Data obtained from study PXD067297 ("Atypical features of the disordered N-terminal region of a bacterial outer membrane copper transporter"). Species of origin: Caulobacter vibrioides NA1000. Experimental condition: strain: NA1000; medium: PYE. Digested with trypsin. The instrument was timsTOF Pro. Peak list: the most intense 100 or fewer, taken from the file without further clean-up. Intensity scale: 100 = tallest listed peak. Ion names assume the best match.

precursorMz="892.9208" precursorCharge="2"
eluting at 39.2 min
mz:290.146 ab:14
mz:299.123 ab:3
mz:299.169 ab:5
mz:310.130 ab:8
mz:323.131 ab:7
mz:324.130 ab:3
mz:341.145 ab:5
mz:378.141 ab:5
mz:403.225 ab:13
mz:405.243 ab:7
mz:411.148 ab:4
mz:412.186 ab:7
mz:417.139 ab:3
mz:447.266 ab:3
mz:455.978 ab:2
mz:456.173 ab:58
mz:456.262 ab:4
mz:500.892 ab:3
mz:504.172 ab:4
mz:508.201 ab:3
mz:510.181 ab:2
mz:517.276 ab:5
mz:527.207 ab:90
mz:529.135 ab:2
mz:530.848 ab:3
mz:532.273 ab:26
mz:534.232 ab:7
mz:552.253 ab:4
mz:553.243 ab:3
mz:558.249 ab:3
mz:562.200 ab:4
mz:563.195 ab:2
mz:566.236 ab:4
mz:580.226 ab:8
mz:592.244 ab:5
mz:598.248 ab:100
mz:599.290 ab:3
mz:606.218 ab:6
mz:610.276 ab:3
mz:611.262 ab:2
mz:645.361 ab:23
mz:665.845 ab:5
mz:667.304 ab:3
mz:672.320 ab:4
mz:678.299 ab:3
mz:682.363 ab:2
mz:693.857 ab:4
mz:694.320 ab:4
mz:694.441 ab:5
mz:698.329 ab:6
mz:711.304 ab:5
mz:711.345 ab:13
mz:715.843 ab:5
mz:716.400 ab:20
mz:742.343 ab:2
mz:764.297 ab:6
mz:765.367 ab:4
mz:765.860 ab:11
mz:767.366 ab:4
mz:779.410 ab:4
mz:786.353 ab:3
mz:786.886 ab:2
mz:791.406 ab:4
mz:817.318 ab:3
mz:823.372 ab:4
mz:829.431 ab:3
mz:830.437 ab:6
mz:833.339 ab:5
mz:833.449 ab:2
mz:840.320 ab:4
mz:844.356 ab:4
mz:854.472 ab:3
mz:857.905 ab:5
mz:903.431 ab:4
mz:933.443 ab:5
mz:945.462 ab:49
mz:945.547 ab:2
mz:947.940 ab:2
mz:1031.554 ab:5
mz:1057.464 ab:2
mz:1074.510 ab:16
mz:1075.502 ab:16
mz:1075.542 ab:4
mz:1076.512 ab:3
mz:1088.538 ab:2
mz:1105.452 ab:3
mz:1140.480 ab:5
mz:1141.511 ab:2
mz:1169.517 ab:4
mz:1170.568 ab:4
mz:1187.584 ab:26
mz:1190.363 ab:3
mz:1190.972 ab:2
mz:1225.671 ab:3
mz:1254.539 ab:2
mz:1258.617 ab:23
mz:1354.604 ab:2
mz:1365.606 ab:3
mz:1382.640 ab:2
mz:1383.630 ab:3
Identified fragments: 290.15 [y2+ +DR] | 403.23 [y3+ +I] | 532.27 [y4+ +E] | 645.36 [y5+ +L] | 716.40 [y6+ +A] | 830.44 [y7+ +N] | 945.46 [y8+ +D] | 1074.51 [y9+ +E] | 1187.58 [y10+ +L] | 1258.62 [y11+ +A] | 786.89 [y14++ +QDA] | 341.15 [b3+ +(pyro)-QTQ] | 456.17 [b4+ +D] | 527.21 [b5+ +A] | 598.25 [b6+ +A] | 711.35 [b7+ +L] | 1140.48 [b11+] | 1057.46 [y9-NH3+] | 1170.57 [y10-NH3+] | 323.13 [b3-H2O+] | 510.18 [b5-NH3+] | 580.23 [b6-H2O+] | 1365.61 [b13-NH3+] | 299.17 [internal-NAL]
ID: (pyro)-QTQDAALEDNALEIDR
Match confidence: secure
Precursor error: +2.6 ppm; Explained intensity: 63%; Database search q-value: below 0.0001; Protein: Intermediate filament-like cell shape determinant creS (creS, A0A0H3CD98); Location: 130-145; Protein's organism: Caulobacter vibrioides; Observed mass: 1783.827 Da; Order not fixed by the main ion series: Q1-T2, D15-R16